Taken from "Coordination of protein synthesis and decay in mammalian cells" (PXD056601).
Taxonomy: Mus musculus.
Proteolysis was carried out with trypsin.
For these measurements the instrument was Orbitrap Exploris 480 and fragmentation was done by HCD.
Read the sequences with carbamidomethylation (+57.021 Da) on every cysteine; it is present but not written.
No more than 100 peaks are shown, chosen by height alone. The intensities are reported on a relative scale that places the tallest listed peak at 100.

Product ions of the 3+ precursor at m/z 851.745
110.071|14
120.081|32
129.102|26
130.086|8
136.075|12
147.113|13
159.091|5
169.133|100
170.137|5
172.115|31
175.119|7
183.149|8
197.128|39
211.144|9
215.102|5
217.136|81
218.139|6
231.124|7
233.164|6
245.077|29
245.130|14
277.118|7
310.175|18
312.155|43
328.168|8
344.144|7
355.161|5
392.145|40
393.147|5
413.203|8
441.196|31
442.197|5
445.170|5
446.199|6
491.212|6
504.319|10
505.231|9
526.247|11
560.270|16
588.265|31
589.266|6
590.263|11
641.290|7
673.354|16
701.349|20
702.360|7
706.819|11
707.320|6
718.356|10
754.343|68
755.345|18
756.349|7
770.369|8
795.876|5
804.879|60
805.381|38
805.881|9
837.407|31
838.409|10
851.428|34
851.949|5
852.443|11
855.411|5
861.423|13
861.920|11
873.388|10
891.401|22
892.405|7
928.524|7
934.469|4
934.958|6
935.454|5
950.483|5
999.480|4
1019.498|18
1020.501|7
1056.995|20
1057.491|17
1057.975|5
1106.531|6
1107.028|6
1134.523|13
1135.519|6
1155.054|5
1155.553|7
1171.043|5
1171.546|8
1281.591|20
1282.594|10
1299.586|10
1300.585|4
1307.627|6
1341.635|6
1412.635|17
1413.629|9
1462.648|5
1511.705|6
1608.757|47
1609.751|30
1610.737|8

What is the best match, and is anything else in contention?
MLPVDEFLPVMFDKHPMSEYK (confidence 0.99)

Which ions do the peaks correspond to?
147.113 [y1+], 310.175 [y2+], 526.247 [y4+], 754.343 [y6+], 891.401 [y7+], 446.199 [y7++], 1019.498 [y8+], 1134.523 [y9+], 1281.591 [y10+], 641.290 [y10++], 1412.635 [y11+], 706.819 [y11++], 1511.705 [y12+], 1608.757 [y13+], 804.879 [y13++], 861.423 [y14++], 934.958 [y15++], 999.480 [y16++], 1056.995 [y17++], 1106.531 [y18++], 1155.054 [y19++], 770.369 [y19+++], 245.130 [b2+], 129.102 [y1-H2O+], 130.086 [y1-NH3+], 873.388 [y7-H2O+], 795.876 [y13-H2O++], 217.136 [a2+], 169.133 [int PV-CO], 183.149 [int LP-CO], 197.128 [int PV], 211.144 [int LP], 215.102 [int VD], 245.077 [int DE], 277.118 [int EF], 312.155 [int PVD], 328.168 [int PVM], 344.144 [int VDE], 392.145 [int DEF], 441.196 [int PVDE], 491.212 [int VDEF], 505.231 [int DEFL], 588.265 [int PVDEF], 590.263 [int PVMFD], 701.349 [int PVDEFL], 718.356 [int PVMFDK], 110.071 [imm. H], 120.081 [imm. F], 136.075 [imm. Y], 170.137 [int PV-CO M+1], 218.139 [a2+ M+1], 393.147 [int DEF M+1], 442.197 [int PVDE M+1], 589.266 [int PVDEF M+1], 707.320 [y11++ M+1], 755.345 [y6+ M+1], 756.349 [y6+ M+2], 805.381 [y13++ M+1], 805.881 [y13++ M+2], 861.920 [y14++ M+1], 892.405 [y7+ M+1], 935.454 [y15++ M+1], 1020.501 [y8+ M+1], 1057.491 [y17++ M+1], 1107.028 [y18++ M+1], 1135.519 [y9+ M+1], 1155.553 [y19++ M+1], 1282.594 [y10+ M+1], 1413.629 [y11+ M+1], 1609.751 [y13+ M+1]